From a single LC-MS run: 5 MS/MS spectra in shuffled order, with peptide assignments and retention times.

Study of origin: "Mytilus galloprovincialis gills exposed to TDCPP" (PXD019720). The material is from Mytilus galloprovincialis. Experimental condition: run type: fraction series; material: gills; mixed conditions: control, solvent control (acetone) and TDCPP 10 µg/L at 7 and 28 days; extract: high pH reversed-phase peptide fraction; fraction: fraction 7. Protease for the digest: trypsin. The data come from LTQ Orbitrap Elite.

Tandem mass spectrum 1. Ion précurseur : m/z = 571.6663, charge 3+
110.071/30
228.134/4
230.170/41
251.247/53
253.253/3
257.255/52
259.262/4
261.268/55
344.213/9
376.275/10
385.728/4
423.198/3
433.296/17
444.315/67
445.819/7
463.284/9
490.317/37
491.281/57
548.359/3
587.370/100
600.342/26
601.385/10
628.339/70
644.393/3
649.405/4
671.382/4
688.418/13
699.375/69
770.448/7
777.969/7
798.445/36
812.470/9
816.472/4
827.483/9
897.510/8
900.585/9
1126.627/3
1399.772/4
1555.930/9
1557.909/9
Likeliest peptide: [TMT6plex]-NFHAVVQTPGGK[TMT6plex]
Match probability: 99%
Other candidates: n/a
Annotated peaks:
110.071/30 = H immonium
228.134/4 = internal-VQ
230.170/41 = tag ion
251.247/53 = ?
253.253/3 = ?
257.255/52 = ?
259.262/4 = ?
261.268/55 = ?
344.213/9 = b1
376.275/10 = y1
385.728/4 = ?
423.198/3 = ?
433.296/17 = y2
444.315/67 = ?
445.819/7 = ?
463.284/9 = a2
490.317/37 = y3
491.281/57 = b2
548.359/3 = ?
587.370/100 = y4
600.342/26 = a3
601.385/10 = ?
628.339/70 = b3
644.393/3 = ?
649.405/4 = ?
671.382/4 = a4
688.418/13 = y5
699.375/69 = b4
770.448/7 = a5
777.969/7 = ?
798.445/36 = b5
812.470/9 = ?
816.472/4 = y6
827.483/9 = ?
897.510/8 = b6
900.585/9 = ?
1126.627/3 = b8
1399.772/4 = ?
1555.930/9 = ?
1557.909/9 = ?
Looks chimeric with: [TMT6plex]-K[TMT6plex]VVDYTTAK[TMT6plex] (3+), giving 548.36 y3, 649.41 y4, 812.47 y5, 900.59 b4
Retention time: 82.8 min

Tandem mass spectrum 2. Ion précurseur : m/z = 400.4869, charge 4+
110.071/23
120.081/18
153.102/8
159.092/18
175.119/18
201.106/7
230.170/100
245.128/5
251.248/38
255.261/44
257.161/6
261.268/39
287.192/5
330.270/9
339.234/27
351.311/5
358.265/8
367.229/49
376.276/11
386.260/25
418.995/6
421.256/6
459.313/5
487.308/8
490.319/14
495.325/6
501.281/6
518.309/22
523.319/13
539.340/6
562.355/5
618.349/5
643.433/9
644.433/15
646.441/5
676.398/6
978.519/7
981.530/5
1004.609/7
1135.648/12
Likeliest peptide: [TMT6plex]-HPMEK[TMT6plex]PFVR
Match probability: 99%
Other candidates: n/a
Annotated peaks:
110.071/23 = H immonium
120.081/18 = F immonium
153.102/8 = ?
159.092/18 = ?
175.119/18 = y1
201.106/7 = ?
230.170/100 = tag ion
245.128/5 = ?
251.248/38 = ?
255.261/44 = ?
257.161/6 = y2-NH3
261.268/39 = ?
287.192/5 = ?
330.270/9 = ?
339.234/27 = a1
351.311/5 = ?
358.265/8 = ?
367.229/49 = b1
376.276/11 = ?
386.260/25 = ?
418.995/6 = ?
421.256/6 = y3
459.313/5 = ?
487.308/8 = ?
490.319/14 = ?
495.325/6 = ?
501.281/6 = y4-NH3
518.309/22 = y4
523.319/13 = ?
539.340/6 = ?
562.355/5 = ?
618.349/5 = internal-MEK[TMT6plex]
643.433/9 = ?
644.433/15 = ?
646.441/5 = ?
676.398/6 = ?
978.519/7 = ?
981.530/5 = ?
1004.609/7 = y6
1135.648/12 = y7
Retention time: 61.3 min

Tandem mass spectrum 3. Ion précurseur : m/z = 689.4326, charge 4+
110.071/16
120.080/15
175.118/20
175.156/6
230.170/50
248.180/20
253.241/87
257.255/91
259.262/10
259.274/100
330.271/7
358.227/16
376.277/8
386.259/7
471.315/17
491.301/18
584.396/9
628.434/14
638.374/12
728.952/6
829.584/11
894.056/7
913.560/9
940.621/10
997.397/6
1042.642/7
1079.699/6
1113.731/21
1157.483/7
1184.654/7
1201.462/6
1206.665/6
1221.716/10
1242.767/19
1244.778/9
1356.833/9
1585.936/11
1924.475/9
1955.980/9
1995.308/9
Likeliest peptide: [TMT6plex]-QLIK[TMT6plex]EVETIEGVQALLK[TMT6plex]R
Match probability: 99%
Other candidates: n/a
Annotated peaks:
110.071/16 = ?
120.080/15 = ?
175.118/20 = y1
175.156/6 = ?
230.170/50 = tag ion
248.180/20 = ?
253.241/87 = ?
257.255/91 = ?
259.262/10 = ?
259.274/100 = ?
330.271/7 = ?
358.227/16 = b1
376.277/8 = ?
386.259/7 = ?
471.315/17 = b2
491.301/18 = ?
584.396/9 = b3
628.434/14 = y3-NH3
638.374/12 = ?
728.952/6 = y11²⁺
829.584/11 = y5
894.056/7 = ?
913.560/9 = ?
940.621/10 = y6-NH3
997.397/6 = ?
1042.642/7 = ?
1079.699/6 = ?
1113.731/21 = y8
1157.483/7 = ?
1184.654/7 = ?
1201.462/6 = ?
1206.665/6 = ?
1221.716/10 = ?
1242.767/19 = y9
1244.778/9 = ?
1356.833/9 = ?
1585.936/11 = y12
1924.475/9 = ?
1955.980/9 = ?
1995.308/9 = ?
Retention time: 179.7 min

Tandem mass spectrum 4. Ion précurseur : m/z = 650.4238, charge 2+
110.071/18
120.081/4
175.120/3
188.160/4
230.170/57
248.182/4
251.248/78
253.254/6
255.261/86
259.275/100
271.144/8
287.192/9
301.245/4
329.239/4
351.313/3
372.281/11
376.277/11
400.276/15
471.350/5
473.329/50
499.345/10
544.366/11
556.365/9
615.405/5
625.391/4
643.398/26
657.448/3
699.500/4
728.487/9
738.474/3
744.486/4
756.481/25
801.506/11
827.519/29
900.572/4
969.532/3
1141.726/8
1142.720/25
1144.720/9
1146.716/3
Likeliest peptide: [TMT6plex]-GLVGSLAPK[TMT6plex]
Match probability: 99%
Other candidates: n/a
Annotated peaks:
110.071/18 = ?
120.081/4 = ?
175.120/3 = ?
188.160/4 = ?
230.170/57 = tag ion
248.182/4 = ?
251.248/78 = ?
253.254/6 = ?
255.261/86 = ?
259.275/100 = ?
271.144/8 = ?
287.192/9 = b1
301.245/4 = ?
329.239/4 = ?
351.313/3 = ?
372.281/11 = a2
376.277/11 = y1
400.276/15 = b2
471.350/5 = a3
473.329/50 = y2
499.345/10 = b3
544.366/11 = y3
556.365/9 = b4
615.405/5 = a5
625.391/4 = b5-H2O
643.398/26 = b5
657.448/3 = y4
699.500/4 = ?
728.487/9 = a6
738.474/3 = b6-H2O
744.486/4 = y5
756.481/25 = b6
801.506/11 = y6
827.519/29 = b7
900.572/4 = y7
969.532/3 = ?
1141.726/8 = ?
1142.720/25 = ?
1144.720/9 = ?
1146.716/3 = ?
Retention time: 114.1 min

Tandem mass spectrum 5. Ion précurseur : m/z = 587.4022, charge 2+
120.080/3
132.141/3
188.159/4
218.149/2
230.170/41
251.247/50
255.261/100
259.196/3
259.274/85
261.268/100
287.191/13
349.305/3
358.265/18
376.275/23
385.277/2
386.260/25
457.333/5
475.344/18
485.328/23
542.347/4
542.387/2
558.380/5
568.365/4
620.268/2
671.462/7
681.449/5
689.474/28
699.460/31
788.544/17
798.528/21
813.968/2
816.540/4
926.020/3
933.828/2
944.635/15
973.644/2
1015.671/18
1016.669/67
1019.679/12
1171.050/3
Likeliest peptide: [TMT6plex]-GVVTLVK[TMT6plex]
Match probability: 98%
Other candidates: n/a
Annotated peaks:
120.080/3 = ?
132.141/3 = ?
188.159/4 = ?
218.149/2 = ?
230.170/41 = tag ion
251.247/50 = ?
255.261/100 = ?
259.196/3 = a1
259.274/85 = ?
261.268/100 = ?
287.191/13 = b1
349.305/3 = ?
358.265/18 = a2
376.275/23 = y1
385.277/2 = ?
386.260/25 = b2
457.333/5 = a3
475.344/18 = y2
485.328/23 = b3
542.347/4 = ?
542.387/2 = ?
558.380/5 = ?
568.365/4 = b4-H2O
620.268/2 = ?
671.462/7 = y4-H2O
681.449/5 = b5-H2O
689.474/28 = y4
699.460/31 = b5
788.544/17 = y5
798.528/21 = b6
813.968/2 = ?
816.540/4 = ?
926.020/3 = ?
933.828/2 = ?
944.635/15 = ?
973.644/2 = ?
1015.671/18 = ?
1016.669/67 = ?
1019.679/12 = ?
1171.050/3 = ?
Retention time: 109.5 min